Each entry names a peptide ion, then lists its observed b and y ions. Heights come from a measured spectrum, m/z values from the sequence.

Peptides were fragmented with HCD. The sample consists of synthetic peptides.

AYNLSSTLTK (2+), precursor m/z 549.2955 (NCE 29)
147.113	4	y(1)
235.108	35	b(2)
248.160	11	y(2)
349.151	32	b(3)
361.245	5	y(3)
432.245	2	y(8)(2+)
462.235	3	b(4)
462.292	5	y(4)
513.777	3	y(9)(2+)
549.324	24	y(5)
636.356	78	y(6)
749.440	41	y(7)
863.483	100	y(8)
1026.547	3	y(9)

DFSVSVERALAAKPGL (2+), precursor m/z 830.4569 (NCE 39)
132.102	4	y(1)
189.123	8	y(2)
263.103	21	b(2)
286.176	100	y(3)
350.135	17	b(3)
414.271	8	y(4)
449.203	2	b(4)
536.235	2	b(5)
556.345	1	y(6)
699.409	3	y(14)(2+)
736.399	4	b(14)(2+)
896.568	2	y(9)
920.447	8	b(8)
991.484	5	b(9)
1025.610	7	y(10)
1104.568	5	b(10)
1124.679	2	y(11)
1175.605	8	b(11)
1211.711	6	y(12)
1246.643	8	b(12)
1310.779	1	y(13)
1374.738	16	b(13)

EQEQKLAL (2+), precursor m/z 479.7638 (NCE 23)
132.102	100	y(1)
203.139	81	y(2)
258.108	33	b(2)
316.223	5	y(3)
351.213	6	y(6)(2+)
378.698	6	b(6)(2+)
414.217	18	b(7)(2+)
415.243	8	y(7)(2+)
444.318	40	y(4)
572.377	35	y(5)
643.305	5	b(5)
701.419	80	y(6)
756.389	25	b(6)
827.426	31	b(7)

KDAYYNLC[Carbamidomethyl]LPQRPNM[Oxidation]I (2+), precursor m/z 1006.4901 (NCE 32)
244.129	27	b(2)
279.137	4	y(2)
315.166	20	b(3)
478.230	21	b(4)
490.233	13	y(4)
641.293	25	b(5)
646.334	10	y(5)
755.336	10	b(6)
761.877	3	b(12)(2+)
774.393	4	y(6)
868.420	16	b(7)
871.445	100	y(7)
984.530	22	y(8)
1028.451	12	b(8)
1141.535	17	b(9)
1144.560	39	y(9)
1257.644	16	y(10)
1371.687	15	y(11)
1534.750	5	y(12)

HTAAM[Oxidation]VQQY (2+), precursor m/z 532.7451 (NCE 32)
182.081	46	y(1)
239.114	19	b(2)
264.615	42	b(5)(2+)
310.140	17	y(2)
314.150	11	b(6)(2+)
378.179	4	b(7)(2+)
381.188	31	b(4)
442.208	2	b(8)(2+)
528.224	100	b(5)
537.267	2	y(4)
627.292	47	b(6)
755.339	28	y(6)
883.409	6	b(8)

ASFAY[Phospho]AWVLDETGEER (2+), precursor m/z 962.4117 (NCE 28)
175.119	3	y(1)
304.162	4	y(2)
306.145	12	b(3)
377.182	10	b(4)
490.226	10	y(4)
591.273	13	y(5)
620.212	21	b(5)
691.249	17	b(6)
720.316	22	y(6)
835.343	40	y(7)
877.328	16	b(7)
948.427	100	y(8)
976.396	9	b(8)
1047.495	70	y(9)
1089.480	3	b(9)
1233.575	64	y(10)
1304.612	42	y(11)
1547.641	20	y(12)

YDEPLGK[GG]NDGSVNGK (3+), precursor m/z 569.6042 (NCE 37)
147.113	20	y(1)
204.134	51	y(2)
279.098	100	b(2)
318.177	67	y(3)
408.140	14	b(3)
417.246	20	y(4)
504.278	14	y(5)
505.193	5	b(4)
516.757	5	y(9)(2+)
545.268	8	y(10)(2+)
561.299	52	y(6)
601.810	6	y(11)(2+)
650.336	26	y(12)(2+)
676.326	33	y(7)
772.371	11	y(14)(2+)
790.369	54	y(8)
1032.507	10	y(9)
1089.528	29	y(10)
1202.612	4	y(11)

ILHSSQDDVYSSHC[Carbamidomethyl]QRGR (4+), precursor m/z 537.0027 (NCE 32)
130.085	2	y(3)(3+)
175.119	2	y(1)
226.115	1	y(5)(3+)
329.823	2	y(8)(3+)
333.682	1	b(6)(2+)
338.669	1	y(5)(2+)
364.234	6	b(3)
384.177	9	y(9)(3+)
391.196	3	b(7)(2+)
407.198	5	y(6)(2+)
417.200	2	y(10)(3+)
448.709	10	b(8)(2+)
450.714	12	y(7)(2+)
451.266	1	b(4)
494.230	51	y(8)(2+)
538.298	1	b(5)
575.762	100	y(9)(2+)
625.296	20	y(10)(2+)
640.279	5	y(16)(3+)
666.357	2	b(6)
676.331	2	y(5)
682.810	10	y(11)(2+)
740.323	9	y(12)(2+)
781.384	3	b(7)
804.353	2	y(13)(2+)
847.869	2	y(14)(2+)
879.381	3	b(15)(2+)
891.385	3	y(15)(2+)
896.411	20	b(8)
995.479	7	b(9)

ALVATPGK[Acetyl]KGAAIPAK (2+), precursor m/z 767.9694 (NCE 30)
147.113	20	y(1)
185.128	25	b(2)
218.150	9	y(2)
284.197	25	b(3)
315.203	100	y(3)
355.234	12	b(4)
428.287	10	y(4)
456.282	8	b(5)
483.293	3	b(10)(2+)
540.332	31	y(11)(2+)
590.856	11	y(12)(2+)
626.375	3	y(13)(2+)
627.382	4	y(7)
675.909	11	y(14)(2+)
1079.657	47	y(11)
1107.652	9	b(12)
1180.705	10	y(12)
1220.736	16	b(13)
1251.742	4	y(13)

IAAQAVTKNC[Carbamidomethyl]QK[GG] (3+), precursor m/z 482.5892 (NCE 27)
185.128	82	b(2)
256.166	13	b(3)
261.156	46	y(1)
384.224	8	b(4)
389.214	6	y(2)
396.195	2	y(5)(2+)
446.719	13	y(6)(2+)
455.261	9	b(5)
496.253	15	y(7)(2+)
529.277	2	b(10)(2+)
531.772	36	y(8)(2+)
549.245	9	y(3)
554.330	3	b(6)
593.306	1	b(11)(2+)
595.801	20	y(9)(2+)
631.320	83	y(10)(2+)
663.288	12	y(4)
666.838	100	y(11)(2+)
791.383	16	y(5)
892.431	55	y(6)
897.515	1	b(9)
991.499	24	y(7)
1062.536	29	y(8)

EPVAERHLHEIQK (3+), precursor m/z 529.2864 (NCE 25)
147.113	50	y(1)
327.682	40	y(5)(2+)
384.224	30	y(6)(2+)
388.255	20	y(3)
530.804	60	y(8)(2+)
595.325	30	y(9)(2+)
630.844	100	y(10)(2+)
654.357	50	y(5)
656.344	20	b(11)(2+)
680.378	90	y(11)(2+)
720.373	70	b(12)(2+)

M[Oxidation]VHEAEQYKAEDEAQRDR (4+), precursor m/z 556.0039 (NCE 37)
175.119	29	y(1)
247.111	4	b(2)
290.146	4	y(2)
323.175	17	y(5)(2+)
357.150	2	b(6)(2+)
384.170	7	b(3)
387.696	42	y(6)(2+)
406.534	5	y(10)(3+)
421.179	1	b(7)(2+)
445.210	13	y(7)(2+)
460.888	2	y(11)(3+)
509.731	16	y(8)(2+)
513.213	7	b(4)
545.250	100	y(9)(2+)
546.589	2	y(13)(3+)
570.268	7	y(14)(3+)
584.250	8	b(5)
602.277	2	b(10)(2+)
609.297	44	y(10)(2+)
613.282	6	y(15)(3+)
645.343	2	y(5)
658.968	24	y(16)(3+)
690.829	24	y(11)(2+)
713.292	12	b(6)
724.312	2	b(12)(2+)
754.858	7	y(12)(2+)
774.385	4	y(6)
819.379	5	y(13)(2+)
824.351	1	b(14)(2+)
841.351	7	b(7)
854.898	15	y(14)(2+)
919.419	10	y(15)(2+)
1004.414	2	b(8)

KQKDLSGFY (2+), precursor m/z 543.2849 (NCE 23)
182.081	50	y(1)
257.161	5	b(2)
329.150	27	y(2)
379.214	2	b(7)(2+)
385.256	6	b(3)
386.171	6	y(3)
452.748	100	b(8)(2+)
473.203	7	y(4)
479.237	2	y(8)(2+)
500.283	8	b(4)
586.287	6	y(5)
613.367	15	b(5)
700.399	17	b(6)
701.314	2	y(6)
757.420	24	b(7)
829.409	19	y(7)
904.489	46	b(8)
957.468	38	y(8)

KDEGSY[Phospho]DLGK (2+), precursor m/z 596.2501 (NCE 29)
147.113	28	y(1)
204.134	47	y(2)
244.129	20	b(2)
317.218	62	y(3)
373.172	11	b(3)
432.245	7	y(4)
675.275	7	y(5)
760.255	7	b(6)
762.307	9	y(6)
819.328	46	y(7)
875.282	56	b(7)
948.371	34	y(8)
988.366	24	b(8)
1045.387	28	b(9)
1063.398	100	y(9)